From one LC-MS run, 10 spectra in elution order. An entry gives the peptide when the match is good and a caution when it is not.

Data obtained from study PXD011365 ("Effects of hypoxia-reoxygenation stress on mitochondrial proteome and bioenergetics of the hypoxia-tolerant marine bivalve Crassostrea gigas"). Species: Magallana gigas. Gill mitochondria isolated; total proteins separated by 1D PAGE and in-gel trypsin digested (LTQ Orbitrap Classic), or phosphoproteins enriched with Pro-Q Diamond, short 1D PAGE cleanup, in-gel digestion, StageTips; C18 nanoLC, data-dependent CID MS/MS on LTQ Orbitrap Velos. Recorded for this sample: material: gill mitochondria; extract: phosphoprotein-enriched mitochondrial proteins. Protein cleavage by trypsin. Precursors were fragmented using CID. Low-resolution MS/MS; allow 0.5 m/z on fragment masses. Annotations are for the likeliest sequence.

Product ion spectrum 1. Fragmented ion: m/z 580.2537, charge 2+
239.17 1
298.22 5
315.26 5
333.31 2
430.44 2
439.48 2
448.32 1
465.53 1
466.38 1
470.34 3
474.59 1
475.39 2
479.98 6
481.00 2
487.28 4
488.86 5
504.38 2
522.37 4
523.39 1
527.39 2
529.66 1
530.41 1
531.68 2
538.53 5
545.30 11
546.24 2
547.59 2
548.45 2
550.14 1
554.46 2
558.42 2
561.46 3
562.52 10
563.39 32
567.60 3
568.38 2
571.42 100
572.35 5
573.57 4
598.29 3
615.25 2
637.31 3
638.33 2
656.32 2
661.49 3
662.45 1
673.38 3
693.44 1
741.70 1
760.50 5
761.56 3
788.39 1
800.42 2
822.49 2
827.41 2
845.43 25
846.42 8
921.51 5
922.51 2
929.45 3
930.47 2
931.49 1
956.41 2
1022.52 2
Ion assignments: 298.22 is b2-17; 470.34 is b4-17; 487.28 is b4; 545.30 is y5; 546.24 is y5 13C; 571.42 is prec-18^2; 598.29 is b5-17; 673.38 is y6; 845.43 is y8; 846.42 is y8 13C; 956.41 is y9-17
Best hit: WQGDQPN(+0.98)GEK (98%)

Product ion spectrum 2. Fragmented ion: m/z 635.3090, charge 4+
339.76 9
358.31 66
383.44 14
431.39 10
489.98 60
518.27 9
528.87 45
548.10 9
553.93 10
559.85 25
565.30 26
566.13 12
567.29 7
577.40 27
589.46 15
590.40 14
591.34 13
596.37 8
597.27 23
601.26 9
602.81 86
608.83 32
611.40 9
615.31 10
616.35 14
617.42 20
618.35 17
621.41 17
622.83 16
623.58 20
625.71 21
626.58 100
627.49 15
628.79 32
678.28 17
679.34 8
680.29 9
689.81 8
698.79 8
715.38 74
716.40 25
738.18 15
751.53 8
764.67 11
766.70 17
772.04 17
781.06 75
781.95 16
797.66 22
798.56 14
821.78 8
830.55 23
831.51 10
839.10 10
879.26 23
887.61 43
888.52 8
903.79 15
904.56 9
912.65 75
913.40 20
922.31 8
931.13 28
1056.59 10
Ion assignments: 339.76 is b6^2; 358.31 is y6^2; 383.44 is b7^2; 489.98 is b9^2; 565.30 is b5; 566.13 is b5 13C; 601.26 is y5-17; 608.83 is b16^3; 618.35 is y5; 678.28 is b6; 679.34 is b6 13C; 680.29 is y11^2; 715.38 is y6; 716.40 is y6 13C; 781.06 is y13^2; 797.66 is b14^2; 830.55 is y14^2; 839.10 is b15-18^2; 887.61 is y15^2; 912.65 is b16^2; 931.13 is y16^2
Best hit: HLAENLSNVNSRD(+14.02)ETEPQNQTK (40%) / HLAENLSNVNSR(+14.02)DETEPQNQTK (25%) / HLAENLSNVNSRDE(+14.02)TEPQNQTK (15%) / HLAENLSNVNSRDETE(+14.02)PQNQTK (5%)

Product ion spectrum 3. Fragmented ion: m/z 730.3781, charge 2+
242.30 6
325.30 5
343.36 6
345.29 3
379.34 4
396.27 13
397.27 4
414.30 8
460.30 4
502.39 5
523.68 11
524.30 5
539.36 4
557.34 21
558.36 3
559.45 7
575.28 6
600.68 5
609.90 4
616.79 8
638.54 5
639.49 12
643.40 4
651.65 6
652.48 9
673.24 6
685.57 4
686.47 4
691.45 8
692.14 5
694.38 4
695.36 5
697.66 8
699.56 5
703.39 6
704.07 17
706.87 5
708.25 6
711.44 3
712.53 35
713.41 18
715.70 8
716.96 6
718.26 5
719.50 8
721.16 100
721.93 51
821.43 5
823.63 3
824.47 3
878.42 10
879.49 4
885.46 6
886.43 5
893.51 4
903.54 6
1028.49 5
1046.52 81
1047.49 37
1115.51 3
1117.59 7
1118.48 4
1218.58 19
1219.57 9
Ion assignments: 242.30 is b2; 325.30 is b3-18; 343.36 is b3; 345.29 is y3; 396.27 is b4-18; 414.30 is b4; 460.30 is y4; 523.68 is y10^2; 539.36 is y5-18; 557.34 is y5; 558.36 is y5 13C; 559.45 is y11^2; 609.90 is y12^2; 639.49 is b7; 703.39 is y6-17; 721.16 is prec-18^2; 821.43 is y7; 878.42 is y8; 879.49 is y8 13C; 885.46 is b9-18; 903.54 is b9; 1028.49 is y10-18; 1046.52 is y10; 1047.49 is y10 13C; 1115.51 is b11; 1117.59 is y11; 1118.48 is y11 13C; 1218.58 is y12; 1219.57 is y12 13C
Best hit: LQTAPAGTYPN(+0.98)GIR (98%)

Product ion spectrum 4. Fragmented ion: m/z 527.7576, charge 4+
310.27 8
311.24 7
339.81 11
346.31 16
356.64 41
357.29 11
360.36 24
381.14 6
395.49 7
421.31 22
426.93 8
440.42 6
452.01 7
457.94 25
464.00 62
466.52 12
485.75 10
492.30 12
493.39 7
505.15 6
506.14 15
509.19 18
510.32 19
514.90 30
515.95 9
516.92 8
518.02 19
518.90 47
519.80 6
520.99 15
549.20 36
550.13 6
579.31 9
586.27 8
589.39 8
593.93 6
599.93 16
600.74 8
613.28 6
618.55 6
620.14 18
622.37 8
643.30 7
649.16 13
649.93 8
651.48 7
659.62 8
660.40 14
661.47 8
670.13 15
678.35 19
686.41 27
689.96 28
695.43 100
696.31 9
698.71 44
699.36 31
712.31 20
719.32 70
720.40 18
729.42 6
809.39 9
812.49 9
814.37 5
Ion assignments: 356.64 is y6^2; 360.36 is b6^2; 492.30 is y4; 549.20 is y5; 550.13 is y5 13C; 589.39 is y11^2; 689.96 is b13-18^2; 695.43 is y13^2; 698.71 is b13^2; 712.31 is y6; 719.32 is b6; 720.40 is b6 13C
Best hit: AHFTYVPDTPPAVYGDTTR (99%)

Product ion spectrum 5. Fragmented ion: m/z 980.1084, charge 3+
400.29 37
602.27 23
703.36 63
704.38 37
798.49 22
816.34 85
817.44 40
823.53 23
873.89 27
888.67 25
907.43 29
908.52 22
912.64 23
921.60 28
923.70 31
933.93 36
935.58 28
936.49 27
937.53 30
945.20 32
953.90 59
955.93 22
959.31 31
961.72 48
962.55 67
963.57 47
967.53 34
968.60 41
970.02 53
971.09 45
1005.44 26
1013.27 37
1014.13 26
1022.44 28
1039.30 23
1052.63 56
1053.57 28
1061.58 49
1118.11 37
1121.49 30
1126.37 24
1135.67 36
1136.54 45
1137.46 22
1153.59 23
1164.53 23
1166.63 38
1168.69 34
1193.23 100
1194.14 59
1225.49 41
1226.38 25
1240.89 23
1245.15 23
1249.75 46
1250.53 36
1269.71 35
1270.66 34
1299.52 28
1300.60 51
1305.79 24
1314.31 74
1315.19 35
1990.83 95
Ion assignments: 400.29 is y3; 602.27 is y5; 703.36 is y6; 704.38 is y6 13C; 798.49 is y7-18; 816.34 is y7; 817.44 is y7 13C; 912.64 is y15-18^2 or b7; 921.60 is y15^2; 935.58 is b15-18^2; 970.02 is y16^2; 1052.63 is b17-18^2; 1061.58 is b17^2; 1118.11 is b18^2; 1135.67 is y19^2; 1164.53 is y10; 1168.69 is b19^2; 1193.23 is y20^2; 1240.89 is y21-18^2; 1249.75 is y21^2; 1269.71 is b21^2; 1314.31 is y22^2
Best hit: YFEIDDESPYTHYLNSFITSDPQR selected as M+1 (90%)

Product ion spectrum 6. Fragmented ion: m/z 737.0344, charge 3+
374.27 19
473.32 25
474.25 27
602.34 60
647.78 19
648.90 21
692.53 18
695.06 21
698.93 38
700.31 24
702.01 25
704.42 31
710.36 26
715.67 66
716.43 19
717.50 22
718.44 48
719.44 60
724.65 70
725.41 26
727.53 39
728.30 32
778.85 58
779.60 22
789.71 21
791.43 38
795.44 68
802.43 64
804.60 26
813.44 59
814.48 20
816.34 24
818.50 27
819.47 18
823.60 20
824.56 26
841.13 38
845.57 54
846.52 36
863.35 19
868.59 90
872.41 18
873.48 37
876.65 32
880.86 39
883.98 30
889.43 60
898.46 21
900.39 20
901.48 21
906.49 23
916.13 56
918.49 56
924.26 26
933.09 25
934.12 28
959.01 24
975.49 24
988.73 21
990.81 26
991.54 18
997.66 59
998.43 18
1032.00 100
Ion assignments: none made
Best hit: unassigned

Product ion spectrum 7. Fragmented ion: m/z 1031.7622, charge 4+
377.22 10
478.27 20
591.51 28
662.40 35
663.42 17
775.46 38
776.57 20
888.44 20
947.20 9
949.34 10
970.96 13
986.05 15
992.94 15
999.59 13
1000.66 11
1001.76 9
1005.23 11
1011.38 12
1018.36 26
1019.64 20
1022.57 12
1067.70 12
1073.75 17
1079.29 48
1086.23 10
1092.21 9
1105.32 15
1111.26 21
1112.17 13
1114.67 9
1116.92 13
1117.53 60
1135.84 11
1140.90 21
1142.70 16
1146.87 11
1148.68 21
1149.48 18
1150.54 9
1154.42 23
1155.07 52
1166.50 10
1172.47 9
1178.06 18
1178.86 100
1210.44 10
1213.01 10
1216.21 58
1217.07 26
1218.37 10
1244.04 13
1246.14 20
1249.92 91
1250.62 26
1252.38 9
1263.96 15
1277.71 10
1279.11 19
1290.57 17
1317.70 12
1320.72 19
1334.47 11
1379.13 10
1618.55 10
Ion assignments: 377.22 is y3; 478.27 is y4; 591.51 is y5; 662.40 is y6; 663.42 is y6 13C; 775.46 is y7; 776.57 is y7 13C; 888.44 is y8; 1019.64 is y9; 1092.21 is y19^2; 1117.53 is b30^3; 1148.68 is y10; 1149.48 is y10 13C; 1155.07 is b31^3; 1178.86 is b32^3; 1317.70 is b36^3; 1320.72 is y23^2
Best hit: ELKPAKPYGEQATALTKN(+0.98)LSMKDDDETEMIIALTSDR (50%)

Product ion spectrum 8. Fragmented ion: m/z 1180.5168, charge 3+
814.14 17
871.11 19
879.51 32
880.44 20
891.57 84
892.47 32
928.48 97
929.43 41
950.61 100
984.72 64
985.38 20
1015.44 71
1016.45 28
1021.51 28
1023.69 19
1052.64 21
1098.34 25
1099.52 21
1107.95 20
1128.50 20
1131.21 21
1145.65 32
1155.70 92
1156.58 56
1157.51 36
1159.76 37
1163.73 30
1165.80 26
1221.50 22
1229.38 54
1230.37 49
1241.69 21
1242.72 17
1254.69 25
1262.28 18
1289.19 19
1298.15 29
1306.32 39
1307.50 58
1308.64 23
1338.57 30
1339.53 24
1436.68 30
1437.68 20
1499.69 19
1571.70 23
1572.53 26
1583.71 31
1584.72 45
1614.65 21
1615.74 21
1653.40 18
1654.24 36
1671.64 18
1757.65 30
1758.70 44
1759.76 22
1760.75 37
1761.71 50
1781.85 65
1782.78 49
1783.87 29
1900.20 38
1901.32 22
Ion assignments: 891.57 is y15^2; 928.48 is y8; 929.43 is y8 13C; 984.72 is y16^2; 1015.44 is y9; 1016.45 is y9 13C; 1052.64 is b17^2; 1098.34 is b9; 1099.52 is b9 13C; 1107.95 is y18^2 or b18-18^2; 1221.50 is y20^2; 1229.38 is b10; 1230.37 is b10 13C; 1306.32 is b21^2; 1307.50 is y11; 1308.64 is y11 13C; 1436.68 is y12; 1437.68 is y12 13C; 1572.53 is b13; 1583.71 is y13; 1758.70 is b14; 1759.76 is b14 13C; 1781.85 is y15; 1782.78 is y15 13C
Best hit: WWSTNHGNDMPMN(+0.98)WPTFEEYSPELQNISK (20%) / WWSTNHGNDMPMNWPTFEEYSPELQNISK selected as M+1 (20%) / WWSTNHGNDMPMNWPTFEEYSPELQN(+0.98)ISK (10%) / WWSTNHGN(+0.98)DMPMNWPTFEEYSPELQNISK (10%)

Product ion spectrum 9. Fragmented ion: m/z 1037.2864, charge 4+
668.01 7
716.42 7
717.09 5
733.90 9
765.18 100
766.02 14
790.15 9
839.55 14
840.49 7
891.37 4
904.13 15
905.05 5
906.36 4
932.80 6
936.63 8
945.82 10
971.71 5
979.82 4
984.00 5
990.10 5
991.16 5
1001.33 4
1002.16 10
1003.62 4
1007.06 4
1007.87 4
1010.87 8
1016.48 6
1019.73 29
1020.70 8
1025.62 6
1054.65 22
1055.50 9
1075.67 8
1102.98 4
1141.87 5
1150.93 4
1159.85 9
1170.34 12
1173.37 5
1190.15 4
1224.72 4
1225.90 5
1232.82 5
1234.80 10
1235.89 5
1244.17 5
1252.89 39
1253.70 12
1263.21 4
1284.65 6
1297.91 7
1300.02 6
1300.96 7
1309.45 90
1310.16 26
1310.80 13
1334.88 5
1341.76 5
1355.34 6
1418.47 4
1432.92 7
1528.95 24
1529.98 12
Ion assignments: 765.18 is y14^2; 790.15 is b15^2; 839.55 is y7; 840.49 is y7 13C; 904.13 is b17^2; 936.63 is y8; 990.10 is b19^2; 1010.87 is y19-18^2; 1019.73 is y19^2 or y9-18; 1054.65 is b20^2; 1141.87 is y21^2; 1159.85 is b22^2; 1170.34 is y22^2; 1234.80 is y23^2; 1252.89 is b24^2; 1309.45 is b25^2; 1310.16 is b37^3; 1334.88 is y12; 1528.95 is y14; 1529.98 is y14 13C
Best hit: TFGDGLVHSSHIDVLVEGDEPLGEIPPPSLTPEIHEIAK selected as M+1 (99%)

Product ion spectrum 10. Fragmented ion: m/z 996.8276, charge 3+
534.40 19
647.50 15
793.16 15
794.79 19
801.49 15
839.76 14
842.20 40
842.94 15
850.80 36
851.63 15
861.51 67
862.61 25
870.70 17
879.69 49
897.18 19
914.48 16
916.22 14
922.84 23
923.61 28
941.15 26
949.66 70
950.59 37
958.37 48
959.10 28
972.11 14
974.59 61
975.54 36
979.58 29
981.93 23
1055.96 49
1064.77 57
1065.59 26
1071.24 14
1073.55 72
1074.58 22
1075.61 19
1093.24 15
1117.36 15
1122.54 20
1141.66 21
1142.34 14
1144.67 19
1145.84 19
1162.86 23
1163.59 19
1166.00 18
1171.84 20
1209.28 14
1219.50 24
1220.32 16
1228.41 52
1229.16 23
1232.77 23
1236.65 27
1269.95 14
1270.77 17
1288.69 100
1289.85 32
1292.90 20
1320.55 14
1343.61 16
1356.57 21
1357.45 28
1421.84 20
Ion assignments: 534.40 is y4; 647.50 is y5; 801.49 is b15^2; 842.20 is b16-18^2; 850.80 is b16^2; 861.51 is y7; 862.61 is y7 13C; 870.70 is b17-18^2; 879.69 is b17^2; 922.84 is b18^2; 949.66 is b19-18^2; 958.37 is b19^2; 974.59 is y8; 975.54 is y8 13C; 1064.77 is b21^2; 1073.55 is y9; 1074.58 is y9 13C; 1122.54 is b22^2; 1144.67 is y10; 1162.86 is b23-18^2; 1171.84 is b23^2; 1228.41 is b24^2; 1270.77 is y12-18; 1288.69 is y12; 1289.85 is y12 13C; 1292.90 is b25^2; 1356.57 is b13; 1357.45 is b26^2; 1421.84 is b27^2
Best hit: ALHFNTYGGNPLAC(+71.04)AVGSAVLDVIEEEK (70%)